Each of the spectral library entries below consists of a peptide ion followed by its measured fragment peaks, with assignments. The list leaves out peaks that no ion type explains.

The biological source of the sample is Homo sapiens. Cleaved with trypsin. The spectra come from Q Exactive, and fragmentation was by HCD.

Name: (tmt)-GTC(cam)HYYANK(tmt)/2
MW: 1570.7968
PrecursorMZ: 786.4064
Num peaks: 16
230.170 100 whole tag
287.192 20 b1
360.245 16 a2
376.276 14 y1
388.240 14 b2
490.319 30 y2
520.275 20 a3
548.271 40 b3
561.357 31 y3
657.335 55 a4
685.330 75 b4
724.419 49 y4
820.400 23 a5
848.394 29 b5
887.484 33 y5
1011.454 23 b6
Assignment confidence: high

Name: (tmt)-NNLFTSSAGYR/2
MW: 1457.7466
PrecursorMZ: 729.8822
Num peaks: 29
120.081 11 immonium F
136.076 26 immonium Y
158.092 12 y1-NH3
175.119 38 y1
230.170 100 whole tag
316.219 7 a1
321.156 10 y2-NH3
344.214 16 b1
378.177 11 y3-NH3
430.262 9 a2
458.257 31 b2
466.241 6 y4
543.346 13 a3
553.273 6 y5
571.341 29 b3
640.305 9 y6
718.410 24 b4
720.876 7 precursor-H2O++
721.367 15 precursor-NH3++
741.353 9 y7
819.458 9 b5
888.421 16 y8
906.489 6 b6
975.512 6 b7-H2O
993.521 8 b7
1001.506 10 y9
1098.518 6 y10-NH3
1115.547 12 y10
1121.579 10 b9
Assignment confidence: high

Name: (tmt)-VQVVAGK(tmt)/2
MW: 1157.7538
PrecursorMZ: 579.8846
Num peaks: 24
200.139 6 QV-CO internal
228.134 6 QV internal
230.170 100 whole tag
301.244 38 a1
327.203 3 QVV internal
329.239 53 b1
376.276 14 y1
398.240 3 QVVA internal
429.303 7 a2
433.298 40 y2
457.298 70 b2
504.335 63 y3
528.371 21 a3
556.366 49 b3
571.372 8 precursor-NH3++
603.404 57 y4
627.440 7 a4
655.435 45 b4
698.477 2 a5
702.472 32 y5
726.472 23 b5
783.494 8 b6
813.505 13 y6-NH3
830.531 43 y6
Assignment confidence: high